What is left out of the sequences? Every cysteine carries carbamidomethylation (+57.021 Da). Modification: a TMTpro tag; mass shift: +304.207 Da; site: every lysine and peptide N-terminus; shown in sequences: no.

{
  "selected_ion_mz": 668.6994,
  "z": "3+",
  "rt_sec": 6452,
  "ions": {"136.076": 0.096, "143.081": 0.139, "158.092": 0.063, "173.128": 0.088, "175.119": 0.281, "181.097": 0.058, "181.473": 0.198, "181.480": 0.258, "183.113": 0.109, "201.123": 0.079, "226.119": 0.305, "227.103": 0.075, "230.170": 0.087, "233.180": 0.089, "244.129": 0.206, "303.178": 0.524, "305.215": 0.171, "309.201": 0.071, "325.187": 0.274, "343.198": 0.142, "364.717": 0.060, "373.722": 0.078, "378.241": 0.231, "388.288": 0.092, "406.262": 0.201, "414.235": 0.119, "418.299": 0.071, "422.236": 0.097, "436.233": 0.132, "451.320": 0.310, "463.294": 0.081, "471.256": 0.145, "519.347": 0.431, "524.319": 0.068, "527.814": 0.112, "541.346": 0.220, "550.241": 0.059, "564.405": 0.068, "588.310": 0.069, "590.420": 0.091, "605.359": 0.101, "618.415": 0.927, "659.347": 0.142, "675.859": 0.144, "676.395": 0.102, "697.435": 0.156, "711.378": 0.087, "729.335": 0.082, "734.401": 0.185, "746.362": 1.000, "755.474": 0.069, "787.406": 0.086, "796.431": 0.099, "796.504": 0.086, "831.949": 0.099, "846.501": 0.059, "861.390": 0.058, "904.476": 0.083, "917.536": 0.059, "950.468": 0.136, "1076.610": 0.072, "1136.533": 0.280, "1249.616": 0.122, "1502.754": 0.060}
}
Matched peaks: 175.119 y1, 303.178 y3, 588.310 y6, 659.347 y7, 787.406 y8, 950.468 y9, 1136.533 y11, 1249.616 y12, 406.262 b1, 519.347 b2, 618.415 b3, 755.474 b4, 378.241 b4++, 463.294 b6++, 527.814 b7++, 158.092 y1-NH3, 590.420 a3, 136.076 imm(Y), 305.215 intact tag
Top hit: TLVHLGEYQAAVDGAR
Probability: 0.99
Also possible: none close
Modified residues: only the fixed ones; Calculated monoisotopic mass: 2003.0761 Da; Precursor mass error: +0.1 ppm; Intensity explained: 40%; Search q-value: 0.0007; Neutral mass: 2003.076 Da; Cleavage: one end was not made by the enzyme; Order not fixed by the main ion series: A11-D13, G14-A15

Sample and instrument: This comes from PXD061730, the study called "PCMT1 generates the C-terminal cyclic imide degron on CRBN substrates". The study covers Homo sapiens and Mus musculus. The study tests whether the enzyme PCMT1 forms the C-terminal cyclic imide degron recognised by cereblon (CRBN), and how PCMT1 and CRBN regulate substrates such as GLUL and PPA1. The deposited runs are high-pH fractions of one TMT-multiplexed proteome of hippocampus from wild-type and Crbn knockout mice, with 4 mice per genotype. The sample: run type: fraction series; material: hippocampus; tmt channels: wild type and Crbn knockout mice (4 each); fraction: 10. Proteins were subjected to digestion with trypsin. Fragmentation was carried out by HCD, with Orbitrap Eclipse as the instrument.